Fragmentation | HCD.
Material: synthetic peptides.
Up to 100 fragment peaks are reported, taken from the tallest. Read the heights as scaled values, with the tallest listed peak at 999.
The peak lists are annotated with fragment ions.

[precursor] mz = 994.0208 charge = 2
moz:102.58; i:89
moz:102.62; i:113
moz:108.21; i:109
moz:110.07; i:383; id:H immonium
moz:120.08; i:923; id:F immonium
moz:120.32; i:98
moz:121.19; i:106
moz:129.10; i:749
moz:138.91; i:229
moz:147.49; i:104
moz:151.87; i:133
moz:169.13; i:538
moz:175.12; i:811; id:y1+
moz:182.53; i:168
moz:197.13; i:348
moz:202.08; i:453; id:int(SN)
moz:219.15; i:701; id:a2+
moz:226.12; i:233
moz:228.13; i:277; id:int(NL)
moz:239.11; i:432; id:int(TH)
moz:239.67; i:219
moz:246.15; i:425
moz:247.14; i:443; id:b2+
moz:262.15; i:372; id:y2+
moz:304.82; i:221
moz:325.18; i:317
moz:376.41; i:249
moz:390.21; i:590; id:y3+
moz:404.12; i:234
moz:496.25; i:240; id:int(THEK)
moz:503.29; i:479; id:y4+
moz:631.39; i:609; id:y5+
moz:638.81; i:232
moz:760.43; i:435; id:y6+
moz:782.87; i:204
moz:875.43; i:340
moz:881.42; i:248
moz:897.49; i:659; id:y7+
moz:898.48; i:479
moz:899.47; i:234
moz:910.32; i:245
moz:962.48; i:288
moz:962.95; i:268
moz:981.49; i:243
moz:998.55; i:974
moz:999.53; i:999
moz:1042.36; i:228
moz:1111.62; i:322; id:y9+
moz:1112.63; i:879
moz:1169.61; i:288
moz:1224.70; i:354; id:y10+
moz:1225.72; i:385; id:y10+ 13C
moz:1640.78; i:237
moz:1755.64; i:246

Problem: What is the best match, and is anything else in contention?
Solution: VFSNNSNLITHEKIQSR
P(correct): 0.99

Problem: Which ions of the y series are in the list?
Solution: y1, y2, y3, y4, y5, y6, y7, y9 and y10.

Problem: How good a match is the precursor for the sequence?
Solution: The expected m/z is 994.0214, making the error -0.6 ppm.